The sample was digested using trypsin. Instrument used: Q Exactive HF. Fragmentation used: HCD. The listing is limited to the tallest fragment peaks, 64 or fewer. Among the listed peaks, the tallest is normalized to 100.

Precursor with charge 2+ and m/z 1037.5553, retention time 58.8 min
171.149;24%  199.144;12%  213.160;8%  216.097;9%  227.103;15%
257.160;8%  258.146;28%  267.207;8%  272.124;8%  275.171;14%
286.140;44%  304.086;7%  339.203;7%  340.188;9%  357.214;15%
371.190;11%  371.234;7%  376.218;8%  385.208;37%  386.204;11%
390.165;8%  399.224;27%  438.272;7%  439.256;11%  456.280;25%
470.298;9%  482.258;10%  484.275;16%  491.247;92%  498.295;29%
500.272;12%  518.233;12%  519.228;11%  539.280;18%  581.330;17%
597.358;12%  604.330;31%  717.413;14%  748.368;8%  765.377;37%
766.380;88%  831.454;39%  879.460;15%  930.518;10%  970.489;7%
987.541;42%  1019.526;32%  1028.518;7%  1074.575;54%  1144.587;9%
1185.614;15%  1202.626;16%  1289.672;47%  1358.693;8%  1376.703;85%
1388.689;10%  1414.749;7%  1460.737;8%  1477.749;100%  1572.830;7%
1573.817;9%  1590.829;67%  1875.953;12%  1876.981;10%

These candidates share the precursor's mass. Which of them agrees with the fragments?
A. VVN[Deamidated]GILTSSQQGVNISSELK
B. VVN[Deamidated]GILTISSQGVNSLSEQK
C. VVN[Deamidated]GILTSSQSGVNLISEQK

Candidate C: VVN[Deamidated]GILTSSQSGVNLISEQK. Matched b and y ions by option: 12 for A, 11 for B and 19 for C.

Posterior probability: 0.98
Assignments: 171.149 = a2, 199.144 = b2, 216.097 = int SQ, 257.160 = y2-H2O, 258.146 = y2-NH3, 272.124 = int VN[Deamidated]G, 275.171 = y2, 286.140 = int N[Deamidated]GI, 371.190 = b4, 385.208 = int VN[Deamidated]GI, 386.204 = y3-H2O, 399.224 = int N[Deamidated]GIL, 456.280 = a5, 484.275 = b5, 491.247 = y4, 597.358 = b6, 604.330 = y5, 717.413 = y6, 831.454 = y7, 930.518 = y8, 987.541 = y9, 1074.575 = y10, 1144.587 = b12, 1185.614 = y11-NH3, 1202.626 = y11, 1289.672 = y12, 1358.693 = y13-H2O, 1376.703 = y13, 1460.737 = y14-NH3, 1477.749 = y14, 1572.830 = y15-H2O, 1573.817 = y15-NH3, 1590.829 = y15, 1875.953 = y18